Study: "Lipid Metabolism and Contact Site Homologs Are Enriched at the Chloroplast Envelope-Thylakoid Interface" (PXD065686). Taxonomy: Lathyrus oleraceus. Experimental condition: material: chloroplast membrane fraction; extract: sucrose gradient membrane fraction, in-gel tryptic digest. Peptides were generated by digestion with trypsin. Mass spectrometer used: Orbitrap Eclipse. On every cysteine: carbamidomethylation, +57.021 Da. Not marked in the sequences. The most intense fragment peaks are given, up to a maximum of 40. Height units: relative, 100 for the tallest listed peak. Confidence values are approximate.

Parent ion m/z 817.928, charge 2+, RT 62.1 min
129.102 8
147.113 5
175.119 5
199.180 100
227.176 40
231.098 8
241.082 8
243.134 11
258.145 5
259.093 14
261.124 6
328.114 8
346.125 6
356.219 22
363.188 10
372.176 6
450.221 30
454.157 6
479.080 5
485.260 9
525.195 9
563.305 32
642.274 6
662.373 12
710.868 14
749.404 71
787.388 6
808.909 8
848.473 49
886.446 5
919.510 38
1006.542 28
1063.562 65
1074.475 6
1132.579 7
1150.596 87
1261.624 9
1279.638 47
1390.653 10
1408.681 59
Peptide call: LIEESGSAVSVLSSEK
Certainty: 99%
Close rivals: none close
Share of listed intensity explained: 92%; Backbone bonds with an ion: 13 of 15; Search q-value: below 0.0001; Organism: Pisum sativum; Residues the ladder does not order: S14-E15
Matched peaks: 129.10 = y1-H2O, 147.11 = y1, 199.18 = a2, 227.18 = b2, 231.10 = int(EE-CO), 241.08 = int(EE-H2O), 243.13 = int(IE), 258.15 = y2-H2O, 259.09 = int(EE), 328.11 = int(EES-H2O), 346.13 = int(EES), 356.22 = b3, 363.19 = y3, 372.18 = int(IEE), 450.22 = y4, 485.26 = b4, 563.31 = y5, 662.37 = y6, 749.40 = y7, 787.39 = b8, 848.47 = y8, 886.45 = b9, 919.51 = y9, 1006.54 = y10, 1063.56 = y11, 1132.58 = y12-H2O, 1150.60 = y12, 1261.62 = y13-H2O, 1279.64 = y13, 1408.68 = y14